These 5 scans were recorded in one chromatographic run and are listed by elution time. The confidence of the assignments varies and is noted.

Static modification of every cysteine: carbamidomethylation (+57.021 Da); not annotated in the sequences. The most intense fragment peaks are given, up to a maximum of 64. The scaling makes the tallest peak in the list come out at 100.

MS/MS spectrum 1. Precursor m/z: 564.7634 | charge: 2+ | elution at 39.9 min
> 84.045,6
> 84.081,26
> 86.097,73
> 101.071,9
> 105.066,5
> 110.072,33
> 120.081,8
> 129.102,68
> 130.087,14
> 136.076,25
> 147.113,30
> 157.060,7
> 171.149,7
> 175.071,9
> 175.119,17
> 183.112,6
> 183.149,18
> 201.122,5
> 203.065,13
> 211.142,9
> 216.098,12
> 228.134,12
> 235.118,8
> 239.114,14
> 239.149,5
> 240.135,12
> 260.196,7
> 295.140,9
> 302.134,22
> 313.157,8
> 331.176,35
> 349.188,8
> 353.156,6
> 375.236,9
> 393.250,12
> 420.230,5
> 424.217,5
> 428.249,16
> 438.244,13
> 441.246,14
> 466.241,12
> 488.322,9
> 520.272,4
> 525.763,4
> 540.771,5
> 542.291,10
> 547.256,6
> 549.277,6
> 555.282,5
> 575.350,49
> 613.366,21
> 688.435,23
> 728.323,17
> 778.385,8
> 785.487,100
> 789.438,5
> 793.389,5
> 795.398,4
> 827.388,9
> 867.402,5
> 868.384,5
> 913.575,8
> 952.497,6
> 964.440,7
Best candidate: SDVVYTDW[+15.9949]K
Posterior probability: 75%
Precursor neutral mass: 1127.512 Da
Labelled peaks: Imm-K-NH3 84.08, y1-H2O 129.10, y1-NH3 130.09, Imm-Y 136.08, y1 147.11, a2 175.07, b2 203.07, b3 302.13, y2-H2O 331.18, y2 349.19, y4-H2O 547.26, y5 728.32, y6 827.39

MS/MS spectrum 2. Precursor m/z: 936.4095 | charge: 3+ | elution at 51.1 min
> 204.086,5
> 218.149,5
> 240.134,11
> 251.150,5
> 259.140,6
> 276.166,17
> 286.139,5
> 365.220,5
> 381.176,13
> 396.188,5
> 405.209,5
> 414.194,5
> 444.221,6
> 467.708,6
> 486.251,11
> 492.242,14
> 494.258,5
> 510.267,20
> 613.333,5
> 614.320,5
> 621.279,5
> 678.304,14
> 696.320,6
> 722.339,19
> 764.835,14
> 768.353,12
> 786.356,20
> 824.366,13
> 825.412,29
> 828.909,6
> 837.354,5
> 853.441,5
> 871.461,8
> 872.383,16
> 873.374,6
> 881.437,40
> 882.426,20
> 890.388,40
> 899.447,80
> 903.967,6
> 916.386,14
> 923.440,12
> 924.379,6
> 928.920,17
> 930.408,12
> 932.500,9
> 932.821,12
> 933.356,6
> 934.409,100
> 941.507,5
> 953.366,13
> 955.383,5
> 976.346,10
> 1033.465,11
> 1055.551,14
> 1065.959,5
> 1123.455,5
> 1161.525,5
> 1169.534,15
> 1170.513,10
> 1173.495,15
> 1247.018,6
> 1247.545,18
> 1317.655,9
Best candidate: EGKFTDSENVCQ[+0.9840]ERDADPDTFFAK
Posterior probability: 50%
Could also be: EGKFTDSEN[+0.9840]VCQERDADPDTFFAK - 35%
Species: Homo sapiens; Precursor neutral mass: 2806.207 Da
Labelled peaks (top candidate): y2 218.15, y3 365.22, int(TFF) 396.19, b4-H2O 444.22, int(KFTD) 492.24, y5 613.33, b6 678.30, y7 825.41, prec-H2O+++ 930.41, b16++ 934.41, y20++ 1173.50, y21++ 1247.02

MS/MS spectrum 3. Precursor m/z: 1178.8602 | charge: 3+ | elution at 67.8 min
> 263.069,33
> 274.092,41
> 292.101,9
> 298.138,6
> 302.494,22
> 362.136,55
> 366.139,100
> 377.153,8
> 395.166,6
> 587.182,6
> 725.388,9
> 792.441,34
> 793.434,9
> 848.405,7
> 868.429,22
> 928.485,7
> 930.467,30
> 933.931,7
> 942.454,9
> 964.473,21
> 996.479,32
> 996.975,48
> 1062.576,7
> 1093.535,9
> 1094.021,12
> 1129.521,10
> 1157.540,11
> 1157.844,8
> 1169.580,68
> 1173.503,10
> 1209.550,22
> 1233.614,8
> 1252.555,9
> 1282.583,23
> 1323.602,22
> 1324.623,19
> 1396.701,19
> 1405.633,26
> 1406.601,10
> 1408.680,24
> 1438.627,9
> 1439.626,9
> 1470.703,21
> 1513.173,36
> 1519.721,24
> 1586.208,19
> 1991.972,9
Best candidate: M[+15.9949]DVFSQNMFCAGHPSLKQDACQGDSGGVFAVR with an M+2 precursor
Posterior probability: 85%
Chemical formula: C148H226N44O49S4; Monoisotopic mass: 3531.5428 Da; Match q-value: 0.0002; Species: Homo sapiens; Precursor neutral mass: 3533.559 Da (M+2 peak)
Labelled peaks: b2 263.07, b3-CH4SO 298.14, b3 362.14, y8 792.44, y10 964.47, y19++ 996.48, y19++ isotope 996.98, y12 1252.56, y24++ 1282.58, y13 1323.60, y14 1438.63, y14 isotope 1439.63, y29++ 1586.21, y19 1991.97

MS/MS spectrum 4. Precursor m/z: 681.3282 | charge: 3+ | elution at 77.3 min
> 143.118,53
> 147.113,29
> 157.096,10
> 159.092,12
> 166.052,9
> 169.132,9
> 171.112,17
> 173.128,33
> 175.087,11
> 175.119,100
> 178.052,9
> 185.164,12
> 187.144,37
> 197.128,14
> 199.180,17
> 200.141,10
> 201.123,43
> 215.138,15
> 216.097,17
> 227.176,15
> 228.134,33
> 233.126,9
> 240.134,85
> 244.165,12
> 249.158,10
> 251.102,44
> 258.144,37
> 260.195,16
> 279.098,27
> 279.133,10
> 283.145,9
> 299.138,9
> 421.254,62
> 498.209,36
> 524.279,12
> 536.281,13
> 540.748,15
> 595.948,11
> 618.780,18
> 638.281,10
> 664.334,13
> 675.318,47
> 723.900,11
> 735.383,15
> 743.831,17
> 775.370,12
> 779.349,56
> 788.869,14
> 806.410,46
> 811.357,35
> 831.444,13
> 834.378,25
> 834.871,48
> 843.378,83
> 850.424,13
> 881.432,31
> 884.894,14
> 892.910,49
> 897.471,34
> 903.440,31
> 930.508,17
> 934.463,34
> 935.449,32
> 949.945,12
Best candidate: GSLVQASEANLQAAQDFVR and a potassium ion in place of a proton (+37.956 Da), position not fixed by the fragments
Posterior probability: 90%
Species: Homo sapiens; Precursor neutral mass: 2040.963 Da
Labelled peaks: int(SL-CO) 173.13, y1 175.12, int(SL) 201.12, int(VQ) 228.13, b3-H2O 240.13, b3 258.14, y3 421.25, y9++ 524.28, y4 536.28, y5 664.33, prec-H2O+++ 675.32, y6 735.38, y13++ 743.83, y14++ 779.35, y7 806.41, y15-H2O++ 834.38, y15-NH3++ 834.87, y15++ 843.38, y16++ 892.91, y8 934.46

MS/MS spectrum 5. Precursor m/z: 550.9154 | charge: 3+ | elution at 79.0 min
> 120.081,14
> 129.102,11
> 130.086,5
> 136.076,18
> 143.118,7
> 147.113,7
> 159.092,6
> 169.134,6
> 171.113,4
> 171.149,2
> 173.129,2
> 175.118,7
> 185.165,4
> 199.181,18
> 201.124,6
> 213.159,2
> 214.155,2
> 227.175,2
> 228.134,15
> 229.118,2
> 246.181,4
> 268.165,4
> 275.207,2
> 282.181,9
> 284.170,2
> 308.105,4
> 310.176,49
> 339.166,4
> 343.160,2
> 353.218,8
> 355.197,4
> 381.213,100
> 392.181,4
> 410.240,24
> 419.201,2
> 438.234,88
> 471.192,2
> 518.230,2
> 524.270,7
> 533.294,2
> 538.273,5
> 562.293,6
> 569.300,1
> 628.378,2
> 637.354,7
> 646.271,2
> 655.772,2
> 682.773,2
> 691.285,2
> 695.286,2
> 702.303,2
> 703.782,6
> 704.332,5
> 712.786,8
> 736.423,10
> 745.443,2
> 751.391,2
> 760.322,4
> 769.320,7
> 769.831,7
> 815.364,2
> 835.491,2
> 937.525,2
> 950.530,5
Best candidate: none found
Precursor neutral mass: 1649.724 Da

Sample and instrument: The sample analysed here came from Homo sapiens. Plasma proteomics of biologic-naive axial spondyloarthritis patients before and during treatment with the TNF inhibitor adalimumab, sampled at baseline, day 3-5, week 2 and week 14. Patients were classified as responders or non-responders by ASAS20 at week 14 to find markers of treatment effect and response. Protease: trypsin. Spectra from Q Exactive HF.